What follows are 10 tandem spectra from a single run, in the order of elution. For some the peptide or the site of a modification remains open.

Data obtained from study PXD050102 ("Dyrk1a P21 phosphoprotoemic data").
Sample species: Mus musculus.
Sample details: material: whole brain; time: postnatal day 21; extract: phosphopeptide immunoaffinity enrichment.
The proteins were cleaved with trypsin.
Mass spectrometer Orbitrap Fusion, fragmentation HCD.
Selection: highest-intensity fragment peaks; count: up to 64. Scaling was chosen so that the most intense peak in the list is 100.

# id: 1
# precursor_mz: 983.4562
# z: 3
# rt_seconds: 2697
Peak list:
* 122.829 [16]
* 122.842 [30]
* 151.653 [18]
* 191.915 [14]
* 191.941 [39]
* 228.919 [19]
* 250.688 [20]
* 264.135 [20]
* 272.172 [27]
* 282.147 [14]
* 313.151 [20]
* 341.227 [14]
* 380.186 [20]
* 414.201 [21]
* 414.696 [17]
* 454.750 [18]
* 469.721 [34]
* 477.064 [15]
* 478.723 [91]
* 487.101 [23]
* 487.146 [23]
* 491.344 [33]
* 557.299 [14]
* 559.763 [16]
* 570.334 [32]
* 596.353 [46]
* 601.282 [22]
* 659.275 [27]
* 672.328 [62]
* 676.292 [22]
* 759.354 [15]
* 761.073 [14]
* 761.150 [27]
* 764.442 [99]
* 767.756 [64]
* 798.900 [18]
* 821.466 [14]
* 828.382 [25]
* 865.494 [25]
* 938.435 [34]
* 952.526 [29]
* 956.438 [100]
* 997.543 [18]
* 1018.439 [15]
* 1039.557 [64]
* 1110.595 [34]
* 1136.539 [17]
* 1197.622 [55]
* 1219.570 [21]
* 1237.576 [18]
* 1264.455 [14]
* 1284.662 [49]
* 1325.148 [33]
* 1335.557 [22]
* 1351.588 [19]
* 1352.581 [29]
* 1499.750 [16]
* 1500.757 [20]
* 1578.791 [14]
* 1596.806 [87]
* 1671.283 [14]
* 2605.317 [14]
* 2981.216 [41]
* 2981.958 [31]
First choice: (tmtpro)-NHDSS(ph)QPTTPSQSSASSTPAPNLPR (toss-up); (tmtpro)-NHDS(ph)SQPTTPSQSSASSTPAPNLPR (long shot); (tmtpro)-NHDSSQPTT(ph)PSQSSASSTPAPNLPR (long shot); (tmtpro)-NHDSSQPT(ph)TPSQSSASSTPAPNLPR (long shot)
Localization is not certain.
Measured neutral mass: 2947.347 Da
Assigned peaks for the leading candidate:
| m/z | ion |
|---|---|
| 764.442 | y7 |
| 1596.806 | y16 |
| 1039.557 | y10 |
| 1197.622 | y12 |
| 1284.662 | y13 |
| 596.353 | y5 |
| 1110.595 | y11 |
| 952.526 | y9 |
| 1352.581 | b9 |
| 272.172 | y2 |
| 865.494 | y8 |
| 1335.557 | b9-NH3 |
| 414.201 | b5-H3PO4 2+ |
| 1500.757 | y15 M+1 |
| 313.151 | int. PSQ |
| 798.900 | y16 2+ |
| 1499.750 | y15 |
| 1578.791 | y16-H2O |

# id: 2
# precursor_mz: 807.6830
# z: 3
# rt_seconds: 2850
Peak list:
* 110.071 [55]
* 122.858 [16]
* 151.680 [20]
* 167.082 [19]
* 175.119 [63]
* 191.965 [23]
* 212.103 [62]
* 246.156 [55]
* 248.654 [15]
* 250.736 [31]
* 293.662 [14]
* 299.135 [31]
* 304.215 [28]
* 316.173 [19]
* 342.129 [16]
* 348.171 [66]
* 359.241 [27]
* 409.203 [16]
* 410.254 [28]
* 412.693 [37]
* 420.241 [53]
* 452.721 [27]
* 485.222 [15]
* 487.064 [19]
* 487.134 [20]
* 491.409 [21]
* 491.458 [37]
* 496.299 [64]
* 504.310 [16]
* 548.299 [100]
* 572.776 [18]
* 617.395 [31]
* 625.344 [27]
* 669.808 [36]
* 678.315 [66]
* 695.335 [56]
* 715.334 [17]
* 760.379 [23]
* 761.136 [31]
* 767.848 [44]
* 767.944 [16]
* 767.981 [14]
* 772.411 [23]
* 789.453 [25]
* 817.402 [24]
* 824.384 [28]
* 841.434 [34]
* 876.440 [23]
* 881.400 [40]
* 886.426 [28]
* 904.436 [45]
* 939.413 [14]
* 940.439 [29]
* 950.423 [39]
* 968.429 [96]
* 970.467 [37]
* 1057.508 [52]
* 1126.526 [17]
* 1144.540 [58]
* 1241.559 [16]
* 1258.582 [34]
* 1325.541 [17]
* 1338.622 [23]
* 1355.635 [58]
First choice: (tmtpro)-DQM(ox)EGSPNSSES(ph)FEHIAR (near certain)
Monoisotopic mass: 2420.0276 Da | Measured neutral mass: 2420.027 Da
Assigned peaks:
| m/z | ion |
|---|---|
| 548.299 | b2 |
| 968.429 | b6 |
| 678.315 | b3-NH3 |
| 496.299 | y4 |
| 175.119 | y1 |
| 212.103 | int. PN |
| 1144.540 | y10-H3PO4 |
| 1355.635 | y12-H3PO4 |
| 695.335 | b3 |
| 110.071 | immonium H |
| 246.156 | y2 |
| 420.241 | b1 |
| 1057.508 | y9-H3PO4 |
| 904.436 | b6-CH4SO |
| 881.400 | b5 |
| 950.423 | b6-H2O |
| 970.467 | y8-H3PO4 |
| 841.434 | y7-H3PO4 |
| 1258.582 | y11-H3PO4 |
| 299.135 | int. SPN |
| 940.439 | a6 |
| 824.384 | b4 |
| 625.344 | y5 |
| 359.241 | y3 |
| 817.402 | b5-CH4SO |
| 772.411 | y6 |
| 760.379 | b4-CH4SO |
| 572.776 | y10-H3PO4 2+ |
| 248.654 | y4 2+ |
| 939.413 | y7 |

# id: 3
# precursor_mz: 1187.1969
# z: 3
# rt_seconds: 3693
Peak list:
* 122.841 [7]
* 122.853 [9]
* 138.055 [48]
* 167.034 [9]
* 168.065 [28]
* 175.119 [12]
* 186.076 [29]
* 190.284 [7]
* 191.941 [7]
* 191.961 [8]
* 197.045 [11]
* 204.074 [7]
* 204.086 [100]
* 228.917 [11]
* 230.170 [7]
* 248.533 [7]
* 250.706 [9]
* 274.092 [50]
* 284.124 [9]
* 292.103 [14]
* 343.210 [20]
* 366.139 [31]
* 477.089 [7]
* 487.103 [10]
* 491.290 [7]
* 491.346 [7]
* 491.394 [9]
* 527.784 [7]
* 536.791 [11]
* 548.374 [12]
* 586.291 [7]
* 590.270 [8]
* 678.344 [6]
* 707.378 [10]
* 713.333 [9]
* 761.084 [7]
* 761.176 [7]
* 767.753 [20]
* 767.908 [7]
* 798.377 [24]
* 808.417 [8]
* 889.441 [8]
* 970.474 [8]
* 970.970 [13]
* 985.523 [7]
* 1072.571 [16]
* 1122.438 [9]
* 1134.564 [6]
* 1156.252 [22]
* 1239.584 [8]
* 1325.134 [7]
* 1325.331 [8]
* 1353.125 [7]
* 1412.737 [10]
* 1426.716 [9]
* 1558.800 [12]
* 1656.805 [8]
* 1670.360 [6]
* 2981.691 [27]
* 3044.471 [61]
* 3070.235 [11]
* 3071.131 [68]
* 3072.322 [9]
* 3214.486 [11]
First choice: (tmtpro)-IHSANSASPEGAPTDAENGISGNVT(ph)PDQDPAR (likely); (tmtpro)-IHSANSASPEGAPTDAENGIS(ph)GNVTPDQDPAR (long shot)
Localization is not certain.
Measured neutral mass: 3558.569 Da
Assigned peaks for the leading candidate:
| m/z | ion |
|---|---|
| 798.377 | y7 |
| 343.210 | y3 |
| 1072.571 | b8 |
| 970.970 | b17 2+ M+1 |
| 175.119 | y1 |
| 536.791 | b8 2+ |
| 1426.716 | b12 |
| 970.474 | b17 2+ |
| 985.523 | b7 |
| 527.784 | b8-H2O 2+ |
| 586.291 | y5 |
| 678.344 | b11 2+ |

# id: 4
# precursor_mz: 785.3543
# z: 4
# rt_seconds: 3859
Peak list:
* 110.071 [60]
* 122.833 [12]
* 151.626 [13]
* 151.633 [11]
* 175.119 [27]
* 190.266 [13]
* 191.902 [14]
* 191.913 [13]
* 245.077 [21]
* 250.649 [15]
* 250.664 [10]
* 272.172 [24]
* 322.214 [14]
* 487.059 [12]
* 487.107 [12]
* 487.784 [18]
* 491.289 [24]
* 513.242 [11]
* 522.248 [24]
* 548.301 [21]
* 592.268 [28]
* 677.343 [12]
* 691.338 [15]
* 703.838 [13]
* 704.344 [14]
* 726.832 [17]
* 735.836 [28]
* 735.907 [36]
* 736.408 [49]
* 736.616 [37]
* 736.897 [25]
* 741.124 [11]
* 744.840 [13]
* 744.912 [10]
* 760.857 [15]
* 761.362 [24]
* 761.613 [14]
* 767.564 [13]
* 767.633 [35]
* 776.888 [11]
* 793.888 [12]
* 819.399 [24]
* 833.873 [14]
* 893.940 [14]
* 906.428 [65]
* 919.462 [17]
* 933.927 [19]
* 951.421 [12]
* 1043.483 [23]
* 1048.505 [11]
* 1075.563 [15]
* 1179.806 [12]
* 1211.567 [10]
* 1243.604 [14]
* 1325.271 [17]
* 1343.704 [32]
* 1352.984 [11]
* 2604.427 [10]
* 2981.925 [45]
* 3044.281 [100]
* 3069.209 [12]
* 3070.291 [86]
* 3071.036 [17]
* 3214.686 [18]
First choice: (tmtpro)-RLS(ph)TTEPS(ph)DDDTISLHSQVSESNR (toss-up); (tmtpro)-RLS(ph)TTEPSDDDT(ph)ISLHSQVSESNR (long shot)
Localization is not certain.
Measured neutral mass: 3137.388 Da
Assigned peaks for the leading candidate:
| m/z | ion |
|---|---|
| 906.428 | y8 |
| 110.071 | immonium H |
| 592.268 | y5 |
| 175.119 | y1 |
| 522.248 | y9 2+ |
| 819.399 | y7 |
| 1043.483 | y9 |
| 487.784 | b6-H3PO4 2+ |
| 691.338 | y6 |
| 760.857 | precursor-H3PO4 4+ |
| 322.214 | b3-H3PO4 2+ |
| 1243.604 | y11 |
| 513.242 | y9-H2O 2+ |

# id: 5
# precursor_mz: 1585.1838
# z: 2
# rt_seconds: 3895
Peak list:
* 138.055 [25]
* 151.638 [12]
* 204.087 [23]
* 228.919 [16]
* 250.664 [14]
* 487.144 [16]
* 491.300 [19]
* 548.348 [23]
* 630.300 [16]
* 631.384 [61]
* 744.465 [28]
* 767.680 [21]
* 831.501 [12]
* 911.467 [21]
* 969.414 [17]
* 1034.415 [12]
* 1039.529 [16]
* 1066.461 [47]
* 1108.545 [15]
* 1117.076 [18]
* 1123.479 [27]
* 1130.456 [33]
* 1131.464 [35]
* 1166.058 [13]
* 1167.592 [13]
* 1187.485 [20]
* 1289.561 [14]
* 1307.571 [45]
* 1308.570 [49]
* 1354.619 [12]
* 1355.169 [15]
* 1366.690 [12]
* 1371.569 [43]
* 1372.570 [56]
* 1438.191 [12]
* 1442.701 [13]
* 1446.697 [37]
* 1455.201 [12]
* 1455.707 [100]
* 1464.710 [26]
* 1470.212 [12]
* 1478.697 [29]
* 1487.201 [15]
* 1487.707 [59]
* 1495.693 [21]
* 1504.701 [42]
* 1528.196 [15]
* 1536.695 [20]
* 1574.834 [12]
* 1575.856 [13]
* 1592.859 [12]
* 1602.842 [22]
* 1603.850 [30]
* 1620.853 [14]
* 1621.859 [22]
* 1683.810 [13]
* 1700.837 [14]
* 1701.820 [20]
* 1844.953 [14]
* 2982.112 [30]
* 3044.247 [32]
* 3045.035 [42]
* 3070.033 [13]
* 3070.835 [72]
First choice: (tmtpro)-SRT(ph)LSQSSESGT(ph)LPSGPPGHTM(ox)EVSC(cam) (long shot); (tmtpro)-SRT(ph)LSQSSESGTLPS(ph)GPPGHTM(ox)EVSC(cam) (long shot); (tmtpro)-SRT(ph)LSQSSES(ph)GTLPSGPPGHTM(ox)EVSC(cam) (long shot); (tmtpro)-SRT(ph)LSQSS(ph)ESGTLPSGPPGHTM(ox)EVSC(cam) (long shot)
Localization is not certain.
Measured neutral mass: 3168.353 Da
Assigned peaks for the leading candidate:
| m/z | ion |
|---|---|
| 631.384 | b3-H3PO4 |
| 1372.570 | y13 M+1 |
| 1308.570 | y13-CH4SO M+1 |
| 1066.461 | y10-CH4SO |
| 1307.571 | y13-CH4SO |
| 1371.569 | y13 |
| 1504.701 | b11 |
| 1131.464 | y10 M+1 |
| 1130.456 | y10 |
| 744.465 | b4-H3PO4 |
| 1123.479 | y11-CH4SO |
| 548.348 | b2 |
| 911.467 | b5-H2O |
| 1187.485 | y11 |
| 969.414 | y9-CH4SO |
| 1039.529 | b6-H2O |
| 831.501 | b5-H3PO4 |

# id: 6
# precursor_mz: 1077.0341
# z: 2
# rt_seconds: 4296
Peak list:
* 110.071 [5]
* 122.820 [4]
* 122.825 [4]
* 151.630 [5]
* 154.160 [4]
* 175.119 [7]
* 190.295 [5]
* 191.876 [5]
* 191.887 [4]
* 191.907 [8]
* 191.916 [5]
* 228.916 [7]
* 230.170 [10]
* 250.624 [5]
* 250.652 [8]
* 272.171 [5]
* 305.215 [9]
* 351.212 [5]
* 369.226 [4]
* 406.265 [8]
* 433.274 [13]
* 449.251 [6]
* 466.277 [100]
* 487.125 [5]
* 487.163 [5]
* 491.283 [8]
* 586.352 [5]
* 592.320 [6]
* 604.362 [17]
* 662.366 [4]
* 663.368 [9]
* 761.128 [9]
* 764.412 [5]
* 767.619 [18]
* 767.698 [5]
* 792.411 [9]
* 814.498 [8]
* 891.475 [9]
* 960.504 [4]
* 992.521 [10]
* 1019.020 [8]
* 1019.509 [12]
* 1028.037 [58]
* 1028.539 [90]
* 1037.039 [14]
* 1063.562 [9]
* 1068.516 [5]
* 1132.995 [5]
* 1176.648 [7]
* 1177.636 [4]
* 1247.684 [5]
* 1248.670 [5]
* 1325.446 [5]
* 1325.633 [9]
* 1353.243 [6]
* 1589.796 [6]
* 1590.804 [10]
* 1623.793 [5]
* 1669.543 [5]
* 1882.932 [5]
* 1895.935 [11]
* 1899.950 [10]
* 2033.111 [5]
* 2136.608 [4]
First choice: (tmtpro)-QTEEVTALASEGS(ph)PPPR (near certain)
Monoisotopic mass: 2152.0374 Da | Measured neutral mass: 2152.054 Da
Assigned peaks:
| m/z | ion |
|---|---|
| 466.277 | y4 |
| 1028.539 | precursor-H3PO4 2+ M+1 |
| 1028.037 | precursor-H3PO4 2+ |
| 433.274 | b1 |
| 992.521 | b6 |
| 1590.804 | b13-H3PO4 M+1 |
| 663.368 | b3 |
| 891.475 | b5 |
| 305.215 | intact tag |
| 1063.562 | b7 |
| 792.411 | b4 |
| 175.119 | y1 |
| 1176.648 | b8 |
| 449.251 | y4-NH3 |
| 592.320 | y6-H3PO4 |
| 1589.796 | b13-H3PO4 |
| 351.212 | y3-H2O |
| 272.171 | y2 |
| 1247.684 | b9 |
| 764.412 | a4 |
| 1068.516 | precursor-NH3 2+ |
| 369.226 | y3 |

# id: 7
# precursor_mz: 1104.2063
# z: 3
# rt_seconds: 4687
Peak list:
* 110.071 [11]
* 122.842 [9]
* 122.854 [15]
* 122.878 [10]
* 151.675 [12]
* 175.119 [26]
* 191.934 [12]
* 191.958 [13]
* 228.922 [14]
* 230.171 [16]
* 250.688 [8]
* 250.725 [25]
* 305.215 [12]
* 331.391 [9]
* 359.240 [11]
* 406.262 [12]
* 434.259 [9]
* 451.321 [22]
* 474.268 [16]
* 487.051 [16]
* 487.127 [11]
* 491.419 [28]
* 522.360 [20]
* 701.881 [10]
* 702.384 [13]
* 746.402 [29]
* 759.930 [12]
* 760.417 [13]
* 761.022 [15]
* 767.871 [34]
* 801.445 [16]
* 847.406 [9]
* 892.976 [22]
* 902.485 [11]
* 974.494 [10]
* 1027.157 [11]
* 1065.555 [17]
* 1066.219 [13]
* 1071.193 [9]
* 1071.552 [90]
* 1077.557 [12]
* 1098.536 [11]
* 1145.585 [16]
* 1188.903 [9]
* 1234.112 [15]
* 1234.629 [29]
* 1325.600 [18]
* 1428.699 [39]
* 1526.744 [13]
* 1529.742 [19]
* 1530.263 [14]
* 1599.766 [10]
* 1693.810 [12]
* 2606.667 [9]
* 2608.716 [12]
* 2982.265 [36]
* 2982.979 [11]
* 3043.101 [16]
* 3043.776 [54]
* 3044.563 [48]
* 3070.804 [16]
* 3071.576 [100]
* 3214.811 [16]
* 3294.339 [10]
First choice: (tmtpro)-EGSVS(ph)PK(tmtpro)EDGAHPADTQDVVEDALR (likely); (tmtpro)-EGS(ph)VSPK(tmtpro)EDGAHPADTQDVVEDALR (long shot)
Localization is not certain.
Measured neutral mass: 3309.597 Da
Assigned peaks for the leading candidate:
| m/z | ion |
|---|---|
| 1071.552 | precursor-H3PO4 3+ |
| 1428.699 | y13 |
| 746.402 | b5-H3PO4 |
| 175.119 | y1 |
| 892.976 | b12-H3PO4 2+ |
| 1145.585 | y10 |
| 474.268 | y4 |
| 801.445 | y7 |
| 1234.112 | y20 2+ |
| 760.417 | b9-H3PO4 2+ |
| 702.384 | y6 |
| 406.262 | a1 |
| 1693.810 | y16 |
| 305.215 | intact tag |
| 359.240 | y3 |
| 110.071 | immonium H |
| 902.485 | int. PK(tmtpro)EDGA |
| 1098.536 | precursor-NH3 3+ |
| 1599.766 | b9-H2O |
| 847.406 | y16 2+ |
| 434.259 | b1 |

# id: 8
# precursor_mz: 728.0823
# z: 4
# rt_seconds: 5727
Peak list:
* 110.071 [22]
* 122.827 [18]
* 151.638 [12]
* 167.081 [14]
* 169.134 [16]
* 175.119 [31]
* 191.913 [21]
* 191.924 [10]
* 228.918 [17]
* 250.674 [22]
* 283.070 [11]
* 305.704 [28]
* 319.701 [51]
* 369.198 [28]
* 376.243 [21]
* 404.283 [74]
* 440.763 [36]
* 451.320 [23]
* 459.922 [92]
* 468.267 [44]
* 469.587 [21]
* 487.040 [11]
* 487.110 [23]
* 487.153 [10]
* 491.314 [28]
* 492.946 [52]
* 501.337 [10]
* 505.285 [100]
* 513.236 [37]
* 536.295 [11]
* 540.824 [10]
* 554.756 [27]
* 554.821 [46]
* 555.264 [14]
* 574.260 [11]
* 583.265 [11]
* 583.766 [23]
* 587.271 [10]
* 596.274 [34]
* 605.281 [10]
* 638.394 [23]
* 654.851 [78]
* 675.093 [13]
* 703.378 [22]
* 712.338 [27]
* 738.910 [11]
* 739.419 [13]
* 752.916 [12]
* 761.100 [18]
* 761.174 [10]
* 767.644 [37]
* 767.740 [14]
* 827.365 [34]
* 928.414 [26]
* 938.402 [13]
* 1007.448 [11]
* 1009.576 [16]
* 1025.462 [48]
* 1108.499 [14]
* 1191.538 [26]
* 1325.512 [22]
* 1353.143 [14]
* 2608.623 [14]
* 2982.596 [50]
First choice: (tmtpro)-VPHLEEVMS(ph)PVTT(ph)PTDEDVGHR (near certain)
Monoisotopic mass: 2908.3040 Da | Measured neutral mass: 2908.300 Da
Assigned peaks:
| m/z | ion |
|---|---|
| 505.285 | b6 2+ |
| 654.851 | b9-H3PO4 2+ |
| 404.283 | b1 |
| 319.701 | b3 2+ |
| 1025.462 | y9 |
| 554.821 | b7 2+ |
| 468.267 | y4 |
| 513.236 | y9 2+ |
| 440.763 | b5 2+ |
| 827.365 | y7 |
| 175.119 | y1 |
| 369.198 | y3 |
| 554.756 | y10-H3PO4 2+ |
| 712.338 | y6 |
| 928.414 | y8 |
| 638.394 | b3 |
| 110.071 | immonium H |
| 703.378 | b10-H3PO4 2+ |
| 376.243 | b4 2+ |
| 1009.576 | b6 |
| 1108.499 | y10-H3PO4 |
| 752.916 | b11-H3PO4 2+ |
| 1007.448 | y9-H2O |
| 283.070 | int. TT(ph) |
| 605.281 | y11-H3PO4 2+ |
| 501.337 | b2 |

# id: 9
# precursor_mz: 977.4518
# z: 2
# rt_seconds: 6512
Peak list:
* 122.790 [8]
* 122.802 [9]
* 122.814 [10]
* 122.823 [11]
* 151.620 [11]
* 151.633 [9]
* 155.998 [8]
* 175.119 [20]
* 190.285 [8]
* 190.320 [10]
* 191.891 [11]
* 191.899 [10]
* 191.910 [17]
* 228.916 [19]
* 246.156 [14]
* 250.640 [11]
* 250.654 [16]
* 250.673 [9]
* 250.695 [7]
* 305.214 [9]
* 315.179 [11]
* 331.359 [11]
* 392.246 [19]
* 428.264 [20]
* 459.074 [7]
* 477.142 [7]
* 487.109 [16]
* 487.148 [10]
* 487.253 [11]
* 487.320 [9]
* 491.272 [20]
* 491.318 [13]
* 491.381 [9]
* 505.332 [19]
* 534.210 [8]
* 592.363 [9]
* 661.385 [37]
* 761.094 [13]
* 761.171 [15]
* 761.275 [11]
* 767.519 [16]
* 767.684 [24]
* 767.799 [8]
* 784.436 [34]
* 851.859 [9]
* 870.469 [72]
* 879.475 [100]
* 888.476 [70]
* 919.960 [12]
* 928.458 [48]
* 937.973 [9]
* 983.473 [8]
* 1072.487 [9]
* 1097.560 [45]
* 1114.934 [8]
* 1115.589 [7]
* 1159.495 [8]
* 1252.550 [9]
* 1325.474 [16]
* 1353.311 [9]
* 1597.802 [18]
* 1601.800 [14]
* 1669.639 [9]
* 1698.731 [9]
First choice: (tmtpro)-SLSS(ph)PTDNLELS(ph)AR (near certain)
Monoisotopic mass: 1952.8818 Da | Measured neutral mass: 1952.889 Da
Assigned peaks:
| m/z | ion |
|---|---|
| 928.458 | precursor-H3PO4 2+ |
| 1097.560 | y10-H3PO4 |
| 661.385 | b4-H3PO4 |
| 784.436 | y7-H3PO4 |
| 175.119 | y1 |
| 428.264 | y4-H3PO4 |
| 392.246 | b1 |
| 505.332 | b2 |
| 246.156 | y2 |
| 315.179 | y3-H3PO4 |
| 305.214 | intact tag |
| 487.320 | b2-H2O |
| 592.363 | b3 |
| 1072.487 | b7 |

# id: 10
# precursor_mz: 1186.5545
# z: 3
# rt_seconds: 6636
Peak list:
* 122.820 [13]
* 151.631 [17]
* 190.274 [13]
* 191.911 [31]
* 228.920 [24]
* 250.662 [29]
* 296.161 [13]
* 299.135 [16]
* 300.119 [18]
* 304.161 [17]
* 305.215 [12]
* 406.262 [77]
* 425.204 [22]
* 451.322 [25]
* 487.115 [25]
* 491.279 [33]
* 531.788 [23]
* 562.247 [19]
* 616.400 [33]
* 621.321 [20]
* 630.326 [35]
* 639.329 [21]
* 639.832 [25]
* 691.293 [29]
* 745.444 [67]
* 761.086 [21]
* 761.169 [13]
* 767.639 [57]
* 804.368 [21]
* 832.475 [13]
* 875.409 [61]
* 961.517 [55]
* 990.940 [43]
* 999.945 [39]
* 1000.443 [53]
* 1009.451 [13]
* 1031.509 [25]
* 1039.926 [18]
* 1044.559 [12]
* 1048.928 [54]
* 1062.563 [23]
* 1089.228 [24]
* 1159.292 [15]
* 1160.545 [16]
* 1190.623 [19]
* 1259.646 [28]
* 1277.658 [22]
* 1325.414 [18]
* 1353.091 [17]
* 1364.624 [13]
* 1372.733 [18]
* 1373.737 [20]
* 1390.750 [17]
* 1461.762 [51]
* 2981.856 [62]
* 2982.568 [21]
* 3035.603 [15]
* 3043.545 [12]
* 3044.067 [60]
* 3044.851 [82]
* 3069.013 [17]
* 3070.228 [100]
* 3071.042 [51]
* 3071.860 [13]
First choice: (tmtpro)-TPLESETQSIAPPTES(ph)SEEEGVALEEEER (toss-up); (tmtpro)-TPLESETQSIAPPTESS(ph)EEEGVALEEEER (toss-up); (tmtpro)-TPLESETQSIAPPT(ph)ESSEEEGVALEEEER (long shot)
Localization is not certain.
Measured neutral mass: 3556.642 Da
Assigned peaks for the leading candidate:
| m/z | ion |
|---|---|
| 406.262 | b1 |
| 745.444 | b4 |
| 875.409 | y7 |
| 961.517 | b6 |
| 1048.928 | y18 2+ |
| 1000.443 | y18-H3PO4 2+ M+1 |
| 1461.762 | b11 |
| 999.945 | y18-H3PO4 2+ |
| 616.400 | b3 |
| 691.293 | y5 |
| 1259.646 | b9-H2O |
| 1031.509 | y9 |
| 1062.563 | b7 |
| 425.204 | int. PPTE |
| 1277.658 | b9 |
| 804.368 | y6 |
| 1373.737 | b10-H2O M+1 |
| 1190.623 | b8 |
| 562.247 | y4 |
| 1372.733 | b10-H2O |
| 1039.926 | y18-H2O 2+ |
| 1390.750 | b10 |
| 304.161 | y2 |
| 1160.545 | y10 |
| 832.475 | b5 |
| 296.161 | int. PPT |
| 305.215 | intact tag |
| 1044.559 | b7-H2O |